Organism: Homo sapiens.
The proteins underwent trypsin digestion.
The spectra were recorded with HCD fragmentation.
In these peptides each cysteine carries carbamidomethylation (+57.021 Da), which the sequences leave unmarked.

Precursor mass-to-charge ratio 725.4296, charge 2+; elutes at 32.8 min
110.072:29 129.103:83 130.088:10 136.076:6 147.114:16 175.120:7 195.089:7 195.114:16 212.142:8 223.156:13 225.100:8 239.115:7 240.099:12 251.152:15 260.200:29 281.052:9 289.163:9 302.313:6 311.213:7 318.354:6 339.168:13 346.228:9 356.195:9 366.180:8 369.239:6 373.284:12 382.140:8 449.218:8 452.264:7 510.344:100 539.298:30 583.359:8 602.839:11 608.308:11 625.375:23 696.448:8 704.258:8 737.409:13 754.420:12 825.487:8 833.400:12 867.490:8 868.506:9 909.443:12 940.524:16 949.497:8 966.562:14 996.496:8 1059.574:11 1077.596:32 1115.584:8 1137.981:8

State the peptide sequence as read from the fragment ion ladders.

The precursor m/z of 725.4296 at charge 2+ translates to a neutral mass of 1448.845 Da.

y series, read from the C-terminus, starting from water plus a proton (19.018):
y1 147.114: +128.096 = K
y2 260.200: +113.086 = L/I
y3 373.284: +113.084 = L/I
y4 510.344: +137.060 = H
y5 625.375: +115.031 = a gap consistent with D
y6 754.420: +129.045 = E
y7 867.490: +113.070 = L/I
y8 966.562: +99.072 = V
Delta mass, final y ion to intact peptide (MH+): 483.29 = unidentified residues

With a proton (1.007) as the starting point, the b ladder from the N-terminus reads:
b? 583.359: +582.352 = unidentified residues
b? 696.448: +113.089 = L/I
b? 825.487: +129.039 = E
b? 940.524: +115.037 = a gap consistent with D

Partial sequence: [483.29]VLE[115.037]HLLK. Leu and Ile weigh the same, so both are written L.

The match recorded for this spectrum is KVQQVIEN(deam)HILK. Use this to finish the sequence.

KVQQ weighs 483.281, for the gap of 483.29.
N(deam) weighs 115.027, for the gap of 115.037.
Its calculated mass is 1448.835 Da, and the precursor gives 1448.845.

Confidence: high, 99%
Assigned peaks: 147.114 = y1+, 260.200 = y2+, 373.284 = y3+, 510.344 = y4+, 625.375 = y5+, 754.420 = y6+, 867.490 = y7+, 966.562 = y8+, 583.359 = b5+, 696.448 = b6+, 825.487 = b7+, 940.524 = b8+, 539.298 = b9++, 129.103 = y1-H2O+, 130.088 = y1-NH3+, 1077.596 = y9-NH3+, 602.839 = y10-H2O++, 1059.574 = b9-H2O+, 223.156 = internal-HI-CO, 251.152 = internal-HI, 356.195 = internal-VQQ, 366.180 = internal-N(deam)HI, 382.140 = internal-EN(deam)H, 110.072 = H immonium